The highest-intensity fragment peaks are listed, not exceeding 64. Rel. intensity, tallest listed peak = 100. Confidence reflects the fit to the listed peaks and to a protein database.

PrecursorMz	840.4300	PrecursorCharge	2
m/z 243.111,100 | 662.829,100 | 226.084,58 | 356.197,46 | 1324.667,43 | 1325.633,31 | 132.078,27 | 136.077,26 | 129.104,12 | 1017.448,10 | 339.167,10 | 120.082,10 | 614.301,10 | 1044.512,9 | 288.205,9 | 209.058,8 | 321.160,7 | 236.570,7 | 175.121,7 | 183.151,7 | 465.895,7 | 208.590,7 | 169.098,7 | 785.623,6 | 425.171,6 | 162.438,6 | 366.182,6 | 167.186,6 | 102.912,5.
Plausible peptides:
- NQIC(cam)FQ(deam)LLTLC(cam)LR (confidence 0.90)
Molecular formula: C73H122N20O21S2; Calculated monoisotopic mass: 1678.8535 Da; Cleavages seen: 4 of 12; Protein match: Atypical kinase COQ8B, mitochondrial (COQ8B, Q96D53); Protein positions: 344-356; Species: Homo sapiens; Residues the ladder does not order: N1-Q2, C4-C11
Interpreted peaks:
175.121,y1 +R
288.205,y2 +L
243.111,b2 +NQ
356.197,b3 +I
226.084,b2-NH3
339.167,b3-NH3
120.082,imm(F)

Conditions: organism=Homo sapiens. Recorded for this sample: material: cell line. The proteins underwent trypsin digestion. Fragmentation used: HCD.